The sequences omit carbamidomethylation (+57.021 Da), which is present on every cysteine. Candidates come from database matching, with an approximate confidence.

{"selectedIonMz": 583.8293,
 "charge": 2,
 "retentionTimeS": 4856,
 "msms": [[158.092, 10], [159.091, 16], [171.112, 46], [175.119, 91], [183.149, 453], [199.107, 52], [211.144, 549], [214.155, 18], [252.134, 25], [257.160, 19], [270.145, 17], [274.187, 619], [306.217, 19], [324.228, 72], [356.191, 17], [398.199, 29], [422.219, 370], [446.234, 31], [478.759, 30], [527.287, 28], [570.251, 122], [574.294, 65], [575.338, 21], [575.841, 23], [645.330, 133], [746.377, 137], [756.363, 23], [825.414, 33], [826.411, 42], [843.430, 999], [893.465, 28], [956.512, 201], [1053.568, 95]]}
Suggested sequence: IPLPTAQGDVR
Conf.: 0.99
Mods: none
Formula: C51H87N15O16
Share of listed intensity explained: 97%
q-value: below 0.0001
Protein match: Tol-Pal system protein TolB (tolB, P50601)
Position in protein: 413-423
Species: Pseudomonas aeruginosa
Measured neutral mass: 1165.644 Da
Order not fixed by the main ion series: G8-D9
Assignments:
m/z 843.43: y8
m/z 274.19: y2
m/z 211.14: b2
m/z 183.15: a2
m/z 422.22: y8(2+)
m/z 956.51: y9
m/z 746.38: y7
m/z 645.33: y6
m/z 570.25: internal-PTAQGD
m/z 1053.57: y10
m/z 175.12: y1
m/z 324.23: b3
m/z 574.29: y5
m/z 199.11: internal-PT
m/z 171.11: internal-PT-CO
m/z 826.41: y8-NH3
m/z 825.41: y8-H2O
m/z 446.23: y4
m/z 478.76: y9(2+)
m/z 893.47: b9
m/z 527.29: y10(2+)
m/z 252.13: internal-PTA-H2O
m/z 257.16: y2-NH3
m/z 306.22: b3-H2O
m/z 270.15: internal-PTA
m/z 158.09: y1-NH3

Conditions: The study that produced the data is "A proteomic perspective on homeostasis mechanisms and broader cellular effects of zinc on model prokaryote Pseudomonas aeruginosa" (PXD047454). Species: Pseudomonas aeruginosa PAO1. Sample conditions: material: cells; medium: M9 minimal medium; time: 16 h (mid-log phase). The digest was prepared with trypsin. The spectra were recorded on Q Exactive.